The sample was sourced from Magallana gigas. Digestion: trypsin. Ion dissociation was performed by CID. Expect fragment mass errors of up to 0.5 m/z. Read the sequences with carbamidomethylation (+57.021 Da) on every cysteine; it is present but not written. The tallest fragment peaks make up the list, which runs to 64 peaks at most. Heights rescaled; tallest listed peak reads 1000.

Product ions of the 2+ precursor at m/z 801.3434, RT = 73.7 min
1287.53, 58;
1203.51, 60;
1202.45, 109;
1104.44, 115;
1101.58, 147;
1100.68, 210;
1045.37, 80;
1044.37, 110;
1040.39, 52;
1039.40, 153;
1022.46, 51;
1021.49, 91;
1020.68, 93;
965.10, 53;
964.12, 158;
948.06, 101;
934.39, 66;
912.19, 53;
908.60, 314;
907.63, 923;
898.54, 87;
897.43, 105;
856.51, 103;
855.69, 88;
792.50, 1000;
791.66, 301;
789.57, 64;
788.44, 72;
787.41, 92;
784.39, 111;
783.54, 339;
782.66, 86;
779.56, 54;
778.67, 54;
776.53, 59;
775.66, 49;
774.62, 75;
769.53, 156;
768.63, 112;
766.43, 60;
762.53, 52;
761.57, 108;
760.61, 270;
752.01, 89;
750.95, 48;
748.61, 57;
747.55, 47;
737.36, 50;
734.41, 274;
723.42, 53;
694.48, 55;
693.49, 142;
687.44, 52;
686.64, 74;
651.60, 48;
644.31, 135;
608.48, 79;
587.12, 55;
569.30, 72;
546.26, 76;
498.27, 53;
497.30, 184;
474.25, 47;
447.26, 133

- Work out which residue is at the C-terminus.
  The residue is arginine (R).

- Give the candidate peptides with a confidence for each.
  QWAGDM[Oxidation]GFM[Oxidation]VGTNR (prob. 99%)

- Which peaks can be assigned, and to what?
  y4 447.26 | y5 546.26 | y12²⁺ 644.31 | y6 693.49 | y6+i 694.48 | y13²⁺ 737.36 | parent-H2O²⁺ 792.50 | y8 897.43 | b9-NH3 1039.40 | b9-NH3+i 1040.39 | y9 1044.37 | y9+i 1045.37 | y12 1287.53